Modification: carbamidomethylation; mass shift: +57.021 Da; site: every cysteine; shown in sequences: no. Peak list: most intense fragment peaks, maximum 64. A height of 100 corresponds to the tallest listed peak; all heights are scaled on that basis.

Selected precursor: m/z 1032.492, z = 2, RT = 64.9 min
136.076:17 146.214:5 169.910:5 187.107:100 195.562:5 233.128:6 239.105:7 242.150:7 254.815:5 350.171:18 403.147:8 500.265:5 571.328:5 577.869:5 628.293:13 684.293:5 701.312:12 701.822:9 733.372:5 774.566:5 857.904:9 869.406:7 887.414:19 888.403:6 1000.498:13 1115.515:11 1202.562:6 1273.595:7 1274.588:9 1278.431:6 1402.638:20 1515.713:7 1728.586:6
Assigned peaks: 187.11 (y(2)) | 1402.64 (b(13)) | 887.41 (b(8)) | 350.17 (y(3)) | 136.08 (imm Y) | 1000.50 (b(9)) | 628.29 (b(12)-H2O²⁺) | 701.31 (b(6)) | 1115.52 (b(10)) | 701.82 (b(13)²⁺) | 857.90 (b(16)²⁺) | 1274.59 (b(12) M+1) | 403.15 (DSAE internal) | 1273.60 (b(12)) | 242.15 (LQ internal) | 869.41 (b(8)-H2O) | 1515.71 (b(14)) | 1202.56 (b(11)) | 684.29 (b(6)-NH3)
Suggested sequence: KEEENASVIDSAELQAYPA, firm, 99%
Mods: none | Formula: C88H138N22O35 | Calculated monoisotopic mass: 2062.9695 Da | Explained intensity: 80% | Bonds covered: 10 of 18 | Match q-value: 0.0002 | Source protein: DNA-dependent protein kinase catalytic subunit (PRKDC, P78527) | Species: Homo sapiens | Peptide ends: one end was not made by the enzyme | Residues whose order the peaks leave open: K1-A6, S7-V8, Q15-A16, P18-A19

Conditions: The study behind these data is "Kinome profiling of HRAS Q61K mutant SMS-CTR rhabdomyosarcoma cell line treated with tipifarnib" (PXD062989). Origin (species): Homo sapiens. Sample conditions: strain: SMS-CTR; material: rhabdomyosarcoma cell line; genotype: HRAS Q61K mutant; extract: multiplexed kinase inhibitor bead enrichment. Digestion protease: trypsin. Spectra were acquired by HCD fragmentation; the instrument was Q Exactive HF.